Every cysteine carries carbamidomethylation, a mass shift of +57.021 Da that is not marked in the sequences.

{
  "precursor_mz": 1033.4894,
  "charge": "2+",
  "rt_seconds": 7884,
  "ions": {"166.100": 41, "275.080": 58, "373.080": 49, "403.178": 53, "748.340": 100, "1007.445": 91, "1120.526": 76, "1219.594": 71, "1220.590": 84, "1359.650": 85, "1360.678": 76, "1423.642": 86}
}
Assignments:
mz,ion
748.340,y(7)
1007.445,y(9)
1120.526,y(10)
1219.594,y(11)
1423.642,y(13)
1359.650,y(13)-CH4SO
275.080,int. NC
1220.590,y(11) 13C
Interpretation: VLNCGVGM[Oxidation]VICVAQSDAEK
ID confidence: probable, 90%
Molecular formula: C84H144N24O30S3 | Explained intensity: 75% | Protein match: Phosphoribosylformylglycinamidine cyclo-ligase (purM, Q9I513) | Residues: 299-317 | Taxon: Pseudomonas aeruginosa | Measured neutral mass: 2064.964 Da

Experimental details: Organism(s): Pseudomonas aeruginosa PAO1. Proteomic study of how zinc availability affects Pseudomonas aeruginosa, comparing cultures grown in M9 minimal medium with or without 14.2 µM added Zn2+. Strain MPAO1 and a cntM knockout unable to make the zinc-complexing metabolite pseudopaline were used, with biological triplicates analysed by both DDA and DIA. Experimental condition: material: cells; medium: M9 minimal medium; time: 16 h (mid-log phase). Digest: trypsin. Measurements were performed with Q Exactive as the instrument.